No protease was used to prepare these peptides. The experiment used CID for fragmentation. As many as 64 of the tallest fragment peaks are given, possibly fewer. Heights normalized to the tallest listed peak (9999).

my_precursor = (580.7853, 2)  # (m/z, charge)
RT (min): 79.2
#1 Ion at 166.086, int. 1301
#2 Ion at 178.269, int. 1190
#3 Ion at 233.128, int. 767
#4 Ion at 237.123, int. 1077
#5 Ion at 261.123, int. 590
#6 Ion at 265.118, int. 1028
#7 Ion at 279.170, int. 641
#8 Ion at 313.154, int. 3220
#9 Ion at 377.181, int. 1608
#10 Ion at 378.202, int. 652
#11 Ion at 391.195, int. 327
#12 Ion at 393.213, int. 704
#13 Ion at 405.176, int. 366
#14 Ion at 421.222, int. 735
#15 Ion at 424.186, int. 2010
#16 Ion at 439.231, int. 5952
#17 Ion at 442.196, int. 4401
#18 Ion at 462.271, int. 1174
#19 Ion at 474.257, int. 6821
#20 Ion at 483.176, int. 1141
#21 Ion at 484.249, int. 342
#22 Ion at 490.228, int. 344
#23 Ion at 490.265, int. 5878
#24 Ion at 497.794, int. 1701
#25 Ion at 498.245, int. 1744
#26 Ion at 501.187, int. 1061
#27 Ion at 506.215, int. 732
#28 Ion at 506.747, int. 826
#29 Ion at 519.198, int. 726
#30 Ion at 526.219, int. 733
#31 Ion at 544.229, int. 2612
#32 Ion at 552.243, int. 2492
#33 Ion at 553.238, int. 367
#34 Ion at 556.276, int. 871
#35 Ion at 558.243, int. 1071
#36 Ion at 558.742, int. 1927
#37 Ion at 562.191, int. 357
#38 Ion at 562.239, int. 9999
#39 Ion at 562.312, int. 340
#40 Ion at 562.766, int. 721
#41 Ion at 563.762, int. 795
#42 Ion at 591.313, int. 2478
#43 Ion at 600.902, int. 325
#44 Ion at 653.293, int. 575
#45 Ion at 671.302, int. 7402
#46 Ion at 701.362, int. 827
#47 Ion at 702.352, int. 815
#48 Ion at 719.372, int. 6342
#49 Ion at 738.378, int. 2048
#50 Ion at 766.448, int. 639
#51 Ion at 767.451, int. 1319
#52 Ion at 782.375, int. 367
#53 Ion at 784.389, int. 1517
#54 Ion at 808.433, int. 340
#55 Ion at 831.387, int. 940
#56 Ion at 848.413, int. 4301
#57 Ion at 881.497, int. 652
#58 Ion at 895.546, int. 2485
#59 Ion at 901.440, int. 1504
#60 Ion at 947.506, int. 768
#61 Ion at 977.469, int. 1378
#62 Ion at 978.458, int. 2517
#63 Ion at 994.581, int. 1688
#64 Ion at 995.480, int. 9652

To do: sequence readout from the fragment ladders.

With a charge of 2+, the precursor at m/z 580.7853 amounts to 1159.556 Da as a neutral molecule.

For the y series, read from the C-terminus and start from water plus a proton (19.018):
y1 166.086: +147.068 = F
y2 313.154: +147.068 = F
y3 442.196: +129.042 = E
y5 671.302: +229.106 = possibly Q + T (order not shown)
y6 784.389: +113.087 = L/I
Delta (MH+ - last y): 376.17 = unidentified residues

b-ion ladder, read starting at the N-terminus, from a single proton (1.007):
b(n) 377.181: +376.174 = unidentified residues
b(n) 490.265: +113.084 = L/I
b(n) 591.313: +101.048 = T
b(n) 719.372: +128.059 = Q
b(n) 848.413: +129.041 = E
b(n) 995.480: +147.067 = F
Final b -> MH+ less water: 147.07 = F

The steps fix <376.174>LTQEFF, where a mass stands for residues that they leave open. Any L could be I.

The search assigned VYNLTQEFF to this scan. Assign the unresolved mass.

376.174 = VYN (calculated 376.175)
Total: 1159.555 Da calculated, 1159.556 Da from the precursor.

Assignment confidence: confident, 99%
Ion assignments: 166.086 is y1, 313.154 is y2, 442.196 is y3, 671.302 is y5, 784.389 is y6, 377.181 is b3, 490.265 is b4, 591.313 is b5, 719.372 is b6, 848.413 is b7, 995.480 is b8, 424.186 is y3-H2O, 552.243 is y4-H2O, 653.293 is y5-H2O, 701.362 is b6-H2O, 831.387 is b7-NH3, 977.469 is b8-H2O, 978.458 is b8-NH3, 462.271 is a4, 391.195 is internal-YNL, 405.176 is internal-QEF